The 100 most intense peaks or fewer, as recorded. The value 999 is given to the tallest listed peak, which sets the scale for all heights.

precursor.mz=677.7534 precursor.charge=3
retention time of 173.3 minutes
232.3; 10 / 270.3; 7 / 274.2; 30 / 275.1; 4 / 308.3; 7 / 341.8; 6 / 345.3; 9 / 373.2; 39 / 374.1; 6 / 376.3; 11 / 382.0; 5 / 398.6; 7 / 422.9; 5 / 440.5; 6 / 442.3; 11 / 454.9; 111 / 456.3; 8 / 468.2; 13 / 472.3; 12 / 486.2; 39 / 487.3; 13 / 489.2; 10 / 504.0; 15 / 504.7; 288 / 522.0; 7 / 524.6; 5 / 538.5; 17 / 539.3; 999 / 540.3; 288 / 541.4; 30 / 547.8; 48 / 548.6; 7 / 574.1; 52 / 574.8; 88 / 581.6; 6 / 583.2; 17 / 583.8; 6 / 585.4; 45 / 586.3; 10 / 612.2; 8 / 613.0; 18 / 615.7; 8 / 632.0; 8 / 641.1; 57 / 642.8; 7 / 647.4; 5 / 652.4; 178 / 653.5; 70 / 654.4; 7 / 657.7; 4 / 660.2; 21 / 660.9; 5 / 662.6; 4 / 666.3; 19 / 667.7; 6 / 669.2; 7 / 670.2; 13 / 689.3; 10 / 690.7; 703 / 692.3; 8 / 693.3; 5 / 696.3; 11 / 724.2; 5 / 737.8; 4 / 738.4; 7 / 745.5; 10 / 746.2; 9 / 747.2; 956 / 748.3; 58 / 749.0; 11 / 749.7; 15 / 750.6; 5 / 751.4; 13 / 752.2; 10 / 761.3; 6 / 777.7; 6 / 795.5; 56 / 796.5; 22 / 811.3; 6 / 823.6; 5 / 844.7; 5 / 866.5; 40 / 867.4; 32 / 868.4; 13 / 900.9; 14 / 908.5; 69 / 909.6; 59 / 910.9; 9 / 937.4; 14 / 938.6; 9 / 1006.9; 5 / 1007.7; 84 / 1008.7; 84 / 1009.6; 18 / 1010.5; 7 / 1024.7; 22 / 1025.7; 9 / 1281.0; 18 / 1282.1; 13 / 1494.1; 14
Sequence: [+229.1629]-LLEPLLVSADVLPPLGR
Certainty: high
Chemical formula: C92[13C]4H164N21[15N]O25
Precursor error: +2.0 ppm
Share of listed intensity explained: 79%
Bonds covered: 9 of 16
Protein match: Nuclear pore complex protein (PAPYR_4394, A0ABQ8UPK1)
Protein positions: 2613-2629
Residues whose order the peaks leave open: L1-E3, P4-L5, P13-R17
Marked peaks: 539.3 is y5, 652.4 is y6 +L, 866.5 is y8 +DV, 1024.7 is y10 +SA, 585.4 is b3 +[+229.1629]-LLE, 795.5 is b5 +PL, 908.5 is b6 +L, 454.9 is b6^2, 1007.7 is b7 +V, 547.8 is b8^2 +S, 641.1 is b10^2 +AD, 690.7 is b11^2 +V, 747.2 is b12^2 +L, 504.7 is b7^2 or y10-NH3^2, 574.8 is b9-H2O^2 or b9-NH3^2, 540.3 is y5 isotope, 586.3 is b3 isotope, 653.5 is y6 isotope, 796.5 is b5 isotope, 1025.7 is y10 isotope

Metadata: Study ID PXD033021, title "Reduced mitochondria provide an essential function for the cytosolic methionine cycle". Species: Paratrimastix pyriformis. Recorded for this sample: material: cells; tmt channels: differential centrifugation subcellular fractions (LOPIT). enzyme=trypsin. Spectra were recorded on Orbitrap Fusion using CID fragmentation. MS2 resolution: low (0.5 m/z tolerance).